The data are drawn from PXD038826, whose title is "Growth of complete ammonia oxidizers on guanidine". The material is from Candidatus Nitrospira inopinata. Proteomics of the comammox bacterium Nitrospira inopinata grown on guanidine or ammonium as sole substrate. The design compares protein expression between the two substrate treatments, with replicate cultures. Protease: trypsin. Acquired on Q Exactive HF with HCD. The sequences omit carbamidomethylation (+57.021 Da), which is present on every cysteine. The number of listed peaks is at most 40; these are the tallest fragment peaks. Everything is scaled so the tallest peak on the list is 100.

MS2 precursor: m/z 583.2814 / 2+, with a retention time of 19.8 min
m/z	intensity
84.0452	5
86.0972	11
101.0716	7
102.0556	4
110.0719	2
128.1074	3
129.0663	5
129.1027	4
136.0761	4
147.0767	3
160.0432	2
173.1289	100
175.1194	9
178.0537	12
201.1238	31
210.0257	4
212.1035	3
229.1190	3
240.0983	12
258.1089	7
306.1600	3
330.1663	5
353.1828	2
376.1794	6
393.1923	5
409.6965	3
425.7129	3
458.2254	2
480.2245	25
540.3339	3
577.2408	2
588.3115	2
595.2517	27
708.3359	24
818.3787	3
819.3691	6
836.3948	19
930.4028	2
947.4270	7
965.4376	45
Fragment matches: 175.1194 y1 +R; 306.1600 y2 +M; 393.1923 y3 +S; 480.2245 y4 +S; 595.2517 y5 +D; 708.3359 y6 +L; 836.3948 y7 +Q; 965.4376 y8 +E; 201.1238 b2 +TV; 330.1663 b3 +E; 458.2254 b4 +Q; 577.2408 y5-H2O; 818.3787 y7-H2O; 819.3691 y7-NH3; 409.6965 y7-H2O^2; 947.4270 y8-H2O; 173.1289 a2; 229.1190 internal-VE; 240.0983 internal-EQ-H2O; 258.1089 internal-EQ; 84.0452 immonium E-H2O; 86.0972 immonium L/I; 101.0716 immonium Q; 102.0556 immonium E
Best hit: TVEQLDSSMR
Certainty: very strong, 99%
Chemical formula: C46H80N14O19S; Calculated mass: 1164.5445 Da; Intensity explained: 86%; Backbone bonds with an ion: 8 of 9; Protein match: Uncharacterized oxidoreductase YrpG (yrpG, A0A0S4KXN7); Organism: Candidatus Nitrospira; Stretches of unproven order: T1-V2